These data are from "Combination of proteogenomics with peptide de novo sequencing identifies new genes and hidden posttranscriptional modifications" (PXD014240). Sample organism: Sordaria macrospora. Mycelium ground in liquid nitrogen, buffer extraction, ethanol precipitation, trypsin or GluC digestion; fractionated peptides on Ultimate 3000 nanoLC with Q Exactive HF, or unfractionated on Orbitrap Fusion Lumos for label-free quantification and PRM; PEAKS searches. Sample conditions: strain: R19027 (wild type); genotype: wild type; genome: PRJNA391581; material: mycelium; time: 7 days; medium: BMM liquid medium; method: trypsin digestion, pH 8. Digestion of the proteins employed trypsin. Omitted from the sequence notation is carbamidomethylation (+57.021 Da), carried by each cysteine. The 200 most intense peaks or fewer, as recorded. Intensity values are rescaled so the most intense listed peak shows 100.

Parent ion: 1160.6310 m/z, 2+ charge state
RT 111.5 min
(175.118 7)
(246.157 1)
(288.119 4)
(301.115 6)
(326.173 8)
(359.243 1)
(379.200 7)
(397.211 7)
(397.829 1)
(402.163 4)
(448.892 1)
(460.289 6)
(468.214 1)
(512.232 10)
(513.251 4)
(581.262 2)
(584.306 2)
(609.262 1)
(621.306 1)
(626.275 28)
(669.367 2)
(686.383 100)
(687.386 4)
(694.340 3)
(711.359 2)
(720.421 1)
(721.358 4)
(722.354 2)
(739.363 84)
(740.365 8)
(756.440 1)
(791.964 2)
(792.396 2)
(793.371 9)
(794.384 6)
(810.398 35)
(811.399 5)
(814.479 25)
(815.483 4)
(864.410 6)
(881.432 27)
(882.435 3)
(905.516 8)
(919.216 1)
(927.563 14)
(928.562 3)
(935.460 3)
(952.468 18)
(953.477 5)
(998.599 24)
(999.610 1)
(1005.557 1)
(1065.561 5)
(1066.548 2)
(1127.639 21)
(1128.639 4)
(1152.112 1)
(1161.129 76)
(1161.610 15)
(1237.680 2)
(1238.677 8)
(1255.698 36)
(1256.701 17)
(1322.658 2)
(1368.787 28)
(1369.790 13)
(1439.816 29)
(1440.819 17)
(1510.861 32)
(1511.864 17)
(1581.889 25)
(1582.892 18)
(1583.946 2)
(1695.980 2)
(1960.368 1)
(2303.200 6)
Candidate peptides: {"(-17.03)-QLTADNLAAAIQEALKPETLAR": "confident, 99%"}
Mods: cyclisation to pyroglutamate on the N-terminus
Chemical formula: C101H170N28O34
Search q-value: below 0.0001
Protein: Glycosyltransferase family 28 N-terminal domain-containing protein (SMACR_05173, A0A8S8ZVY4)
Order not fixed by the main ion series: Q1-T3, P17-E18
Annotation:
* 175.118 = y1
* 246.157 = y2
* 288.119 = internal-TAD
* 301.115 = internal-ADN
* 326.173 = b3
* 359.243 = y3
* 379.200 = b4-H2O
* 397.211 = b4
* 402.163 = internal-TADN
* 460.289 = y4
* 512.232 = b5
* 609.262 = b6-NH3
* 626.275 = b6
* 669.367 = y6-NH3
* 686.383 = y6
* 687.386 = y6+i
* 720.421 = y13^2
* 721.358 = b7-H2O
* 739.363 = b7
* 740.365 = b7+i
* 792.396 = b8-H2O
* 793.371 = b8-NH3
* 810.398 = b8
* 811.399 = b8+i
* 814.479 = y7
* 815.483 = y7+i
* 864.410 = b9-NH3
* 881.432 = b9
* 882.435 = b9+i
* 927.563 = y8
* 928.562 = y8+i
* 935.460 = b10-NH3
* 952.468 = b10
* 953.477 = b10+i
* 998.599 = y9
* 999.610 = y9+i
* 1065.561 = b11
* 1127.639 = y10
* 1128.639 = y10+i
* 1152.112 = precursor-NH3^2
* 1237.680 = y11-H2O
* 1238.677 = y11-NH3
* 1255.698 = y11
* 1256.701 = y11+i
* 1322.658 = b13
* 1368.787 = y12
* 1369.790 = y12+i
* 1439.816 = y13
* 1440.819 = y13+i
* 1510.861 = y14
* 1511.864 = y14+i
* 1581.889 = y15
* 1582.892 = y15+i